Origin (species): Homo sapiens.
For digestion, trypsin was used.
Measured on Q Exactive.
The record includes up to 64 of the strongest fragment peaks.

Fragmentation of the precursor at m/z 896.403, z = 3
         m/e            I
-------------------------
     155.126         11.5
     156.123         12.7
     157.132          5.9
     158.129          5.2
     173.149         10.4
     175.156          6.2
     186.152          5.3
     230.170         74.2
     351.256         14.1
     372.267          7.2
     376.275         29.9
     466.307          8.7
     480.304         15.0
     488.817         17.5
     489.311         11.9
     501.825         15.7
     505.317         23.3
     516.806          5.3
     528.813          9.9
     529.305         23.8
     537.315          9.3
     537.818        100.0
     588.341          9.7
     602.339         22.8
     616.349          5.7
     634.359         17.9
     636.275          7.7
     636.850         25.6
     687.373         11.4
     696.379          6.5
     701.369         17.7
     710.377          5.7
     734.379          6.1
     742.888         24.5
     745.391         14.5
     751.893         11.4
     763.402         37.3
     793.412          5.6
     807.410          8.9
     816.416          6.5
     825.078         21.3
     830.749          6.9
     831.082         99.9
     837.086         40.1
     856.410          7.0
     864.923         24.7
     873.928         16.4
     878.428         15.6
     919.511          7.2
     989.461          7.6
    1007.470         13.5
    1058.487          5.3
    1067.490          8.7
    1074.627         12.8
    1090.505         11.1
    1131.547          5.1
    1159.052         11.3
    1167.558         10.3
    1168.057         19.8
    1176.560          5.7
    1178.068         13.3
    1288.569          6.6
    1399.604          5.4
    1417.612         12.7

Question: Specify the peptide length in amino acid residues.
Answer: 15 amino acid residues.

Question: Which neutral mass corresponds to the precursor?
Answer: Neutral mass = 3 × (m/z − 1.00728) = 2686.187 Da.

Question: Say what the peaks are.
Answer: 376.275 y1+ +K(+229.16); 505.317 y2+ +E; 634.359 y3+ +E; 763.402 y4+ +E; 878.428 y5+ +D; 1007.470 y6+ +E; 372.267 b2++ +(+229.16)-K(+229.16)R; 480.304 b4++ +SE; 1074.627 b5+ +D; 537.818 b5++; 602.339 b6++ +E; 616.349 y3-H2O+; 745.391 y4-H2O+; 989.461 y6-H2O+; 1090.505 y7-H3PO4+; 528.813 b5-H2O++; 529.305 b5-NH3++; 636.850 b7-H3PO4++; 701.369 b8-H3PO4++; 230.170 whole tag

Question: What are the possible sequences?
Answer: (+229.16)-K(+229.16)RSEDES(+79.97)ET(+79.97)EDEEEK(+229.16)
Confidence: high

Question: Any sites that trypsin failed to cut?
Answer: No cut occurred after K1 and R2, so the count is 2.

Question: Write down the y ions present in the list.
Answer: y1, y2, y3, y4, y5 and y6.

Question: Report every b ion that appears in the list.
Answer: b2, b4, b5 and b6.